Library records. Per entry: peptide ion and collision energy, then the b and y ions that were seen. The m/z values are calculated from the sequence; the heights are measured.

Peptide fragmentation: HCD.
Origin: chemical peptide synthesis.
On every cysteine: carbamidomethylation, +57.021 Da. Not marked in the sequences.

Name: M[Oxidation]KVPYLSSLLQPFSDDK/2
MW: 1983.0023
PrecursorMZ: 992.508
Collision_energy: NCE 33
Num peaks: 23
147.113 40 y1
262.140 120 y2
276.138 789 b2
375.206 999 b3
377.167 50 y3
464.199 140 y4
472.259 10 b4
611.267 60 y5
708.320 879 y6
748.406 40 b6
805.409 30 y14^2+
836.378 60 y7
949.463 110 y8
1035.554 20 b9
1062.547 40 y9
1148.638 10 b10
1149.579 70 y10
1236.611 110 y11
1276.697 20 b11
1349.695 60 y12
1512.758 20 y13
1609.811 330 y14
1708.879 20 y15

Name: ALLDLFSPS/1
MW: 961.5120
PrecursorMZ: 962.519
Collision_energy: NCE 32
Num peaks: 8
185.128 310 b2
203.103 430 y2
290.135 190 y3
298.213 110 b3
413.239 999 b4
526.324 230 b5
673.392 90 b6
760.424 100 b7

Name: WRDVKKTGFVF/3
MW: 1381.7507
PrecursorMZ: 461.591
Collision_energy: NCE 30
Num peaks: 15
166.086 999 y1
265.155 70 y2
343.188 40 b2
407.240 70 b6^2+
457.764 20 b7^2+
458.215 579 b3
463.279 100 y8^2+
486.275 40 b8^2+
557.283 60 b4
559.809 559 b9^2+
609.343 719 b10^2+
685.378 100 b5
698.387 50 y6
813.473 70 b6
826.482 20 y7

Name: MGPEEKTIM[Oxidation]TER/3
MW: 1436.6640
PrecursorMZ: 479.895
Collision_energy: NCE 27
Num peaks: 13
175.119 34 y1
189.069 79 b2
405.209 45 y3
447.739 34 y7^2+
512.261 102 y8^2+
552.245 79 y4
576.782 125 y9^2+
625.308 375 y10^2+
653.819 999 y11^2+
665.329 23 y5
766.376 68 y6
894.471 23 y7
1023.514 23 y8

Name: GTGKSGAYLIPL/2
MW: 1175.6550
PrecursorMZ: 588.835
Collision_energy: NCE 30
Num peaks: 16
132.102 90 y1
159.076 20 b2
229.155 20 y2
342.239 909 y3
344.193 40 b4
361.677 20 b8^2+
418.219 90 b9^2+
431.225 30 b5
455.323 60 y4
488.246 20 b6
523.287 20 b11^2+
559.283 100 b7
722.347 300 b8
835.431 999 b9
1018.593 10 y10
1045.568 50 b11

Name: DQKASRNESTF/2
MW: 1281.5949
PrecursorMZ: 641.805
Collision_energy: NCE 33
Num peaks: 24
166.086 240 y1
244.093 420 b2
267.134 320 y2
343.683 20 b6^2+
354.166 40 y3
372.188 40 b3
400.704 20 b7^2+
443.225 160 b4
456.215 10 y8^2+
465.225 130 b8^2+
508.741 170 b9^2+
520.262 440 y9^2+
530.257 30 b5
559.265 150 b10^2+
584.291 260 y10^2+
686.358 70 b6
753.353 60 y6
800.401 30 b7
840.385 450 y7
911.422 999 y8
929.444 90 b8
1016.476 100 b9
1039.517 390 y9
1117.523 30 b10

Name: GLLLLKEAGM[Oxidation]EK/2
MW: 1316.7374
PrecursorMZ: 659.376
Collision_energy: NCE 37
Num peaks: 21
147.113 90 y1
171.113 330 b2
276.155 60 y2
284.197 999 b3
397.281 180 b4
404.697 60 y7^2+
423.191 30 y3
461.239 40 y8^2+
480.212 100 y4
510.365 30 b5
517.781 50 y9^2+
551.249 160 y5
574.323 50 y10^2+
680.292 200 y6
767.503 30 b7
808.387 220 y7
838.540 10 b8
895.561 10 b9
921.471 170 y8
1034.555 80 y9
1147.639 20 y10

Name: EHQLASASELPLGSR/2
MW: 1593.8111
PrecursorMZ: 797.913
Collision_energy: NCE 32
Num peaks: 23
175.119 60 y1
262.151 20 y2
267.109 999 b2
319.172 70 y3
395.167 819 b3
432.257 20 y4
508.251 210 b4
529.309 400 y5
579.289 160 b5
642.393 260 y6
666.321 50 b6
733.392 110 y14^2+
737.358 30 b7
771.436 100 y7
824.390 10 b8
858.468 320 y8
929.505 320 y9
953.432 30 b9
1016.537 829 y10
1066.516 40 b10
1087.574 969 y11
1200.658 749 y12
1328.717 539 y13

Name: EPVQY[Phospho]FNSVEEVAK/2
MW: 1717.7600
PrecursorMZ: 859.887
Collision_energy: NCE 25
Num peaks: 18
147.113 150 y1
218.150 430 y2
227.103 60 b2
317.218 220 y3
446.261 220 y4
454.230 60 b4
575.304 480 y5
674.372 170 y6
697.305 999 y11^2+
746.840 410 y12^2+
761.404 420 y7
795.366 230 y13^2+
875.447 519 y8
1022.515 969 y9
1265.545 779 y10
1393.604 90 y11
1402.556 60 b11
1492.672 60 y12

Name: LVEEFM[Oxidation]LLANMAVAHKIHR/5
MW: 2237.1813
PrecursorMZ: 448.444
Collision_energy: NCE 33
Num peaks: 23
175.119 689 y1
213.160 379 b2
312.178 396 y2
342.202 138 b3
345.712 792 y5^2+
381.230 723 y6^2+
425.262 637 y3
430.764 672 y7^2+
466.283 655 y8^2+
471.245 258 b4
531.803 224 y9^2+
553.357 999 y4
588.825 276 y10^2+
618.313 276 b5
624.343 482 y11^2+
680.885 121 y12^2+
690.416 586 y5
761.453 706 y6
765.349 172 b6
860.521 344 y7
878.433 138 b7
931.558 276 y8
1062.599 52 y9

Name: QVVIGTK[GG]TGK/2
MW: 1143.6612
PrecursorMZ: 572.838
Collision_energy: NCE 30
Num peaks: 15
147.113 20 y1
204.134 50 y2
228.134 300 b2
305.182 80 y3
327.203 170 b3
409.740 140 y7^2+
440.287 20 b4
459.274 40 y8^2+
547.320 90 y4
648.367 140 y5
705.389 999 y6
818.473 609 y7
917.541 699 y8
998.563 10 b9
1016.610 30 y9

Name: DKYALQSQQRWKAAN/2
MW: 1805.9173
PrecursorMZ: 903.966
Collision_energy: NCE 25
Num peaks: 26
244.129 50 b2
403.230 70 y4
407.193 60 b3
478.230 80 b4
589.309 20 y5
591.314 90 b5
665.355 30 y11^2+
700.873 80 y12^2+
702.855 40 b11^2+
719.372 80 b6
745.410 50 y6
766.902 769 b12^2+
782.405 210 y13^2+
802.421 500 b13^2+
806.404 40 b7
837.939 999 b14^2+
846.452 320 y14^2+
873.469 70 y7
934.463 50 b8
1001.528 50 y8
1088.560 150 y9
1216.618 100 y10
1218.623 30 b10
1329.702 60 y11
1400.739 40 y12
1404.702 20 b11

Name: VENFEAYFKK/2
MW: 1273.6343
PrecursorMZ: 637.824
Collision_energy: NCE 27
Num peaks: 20
147.113 190 y1
229.118 929 b2
275.208 150 y2
343.161 360 b3
422.276 190 y3
466.747 50 y7^2+
490.230 80 b4
523.769 679 y8^2+
585.340 190 y4
588.290 539 y9^2+
619.272 50 b5
656.377 370 y5
690.309 40 b6
785.419 500 y6
853.373 30 b7
932.488 390 y7
1000.441 30 b8
1046.531 999 y8
1128.536 10 b9
1175.573 200 y9

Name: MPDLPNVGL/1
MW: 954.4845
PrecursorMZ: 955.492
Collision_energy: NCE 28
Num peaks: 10
229.101 20 b2
288.192 20 y3
344.127 150 b3
402.235 20 y4
457.212 230 b4
499.287 999 y5
554.264 40 b5
612.372 100 y6
668.307 150 b6
767.376 410 b7